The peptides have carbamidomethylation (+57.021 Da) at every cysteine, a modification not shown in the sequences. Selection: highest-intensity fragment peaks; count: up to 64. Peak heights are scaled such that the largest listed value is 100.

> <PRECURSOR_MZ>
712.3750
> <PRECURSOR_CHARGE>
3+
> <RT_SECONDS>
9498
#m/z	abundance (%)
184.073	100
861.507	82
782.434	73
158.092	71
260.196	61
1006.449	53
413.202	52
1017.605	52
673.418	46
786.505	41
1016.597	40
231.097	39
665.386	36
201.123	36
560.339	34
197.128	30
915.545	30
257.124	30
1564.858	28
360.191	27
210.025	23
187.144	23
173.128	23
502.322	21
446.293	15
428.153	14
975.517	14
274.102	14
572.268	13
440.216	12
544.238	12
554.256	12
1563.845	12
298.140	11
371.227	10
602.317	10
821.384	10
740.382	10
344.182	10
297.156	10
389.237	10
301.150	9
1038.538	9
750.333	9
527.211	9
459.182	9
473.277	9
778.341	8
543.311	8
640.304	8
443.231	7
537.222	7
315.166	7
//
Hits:
1) NAADSIPSIDITELLNSVLK and a sodium ion in place of a proton (+21.982 Da), position not fixed by the fragments - strong
Protein match: Apolipoprotein B-100 (apoba, A0A1S3SQ44) | Measured neutral mass: 2134.103 Da
Peak assignments:
- 260.20: y2
- 446.29: y4
- 560.34: y5
- 673.42: y6
- 786.51: y7
- 915.55: y8
- 1016.60: y9
- 1563.85: y14
- 782.43: y14^2+
- 975.52: y18^2+
- 257.12: b3
- 459.18: b5
- 572.27: b6
- 1006.45: b10
- 543.31: y5-NH3
- 554.26: b6-H2O
- 158.09: a2
- 173.13: internal SI-CO
- 201.12: internal SI
- 231.10: internal TE
- 274.10: internal ADS
- 297.16: internal LNS-H2O
- 301.15: internal NSV
- 315.17: internal LNS
- 344.18: internal ITE
- 413.20: internal DSIP

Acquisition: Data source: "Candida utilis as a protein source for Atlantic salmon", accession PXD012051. Species of origin: Salmo salar. The sample: material: blood plasma. Protein digestion was performed with trypsin. Instrument = Q Exactive.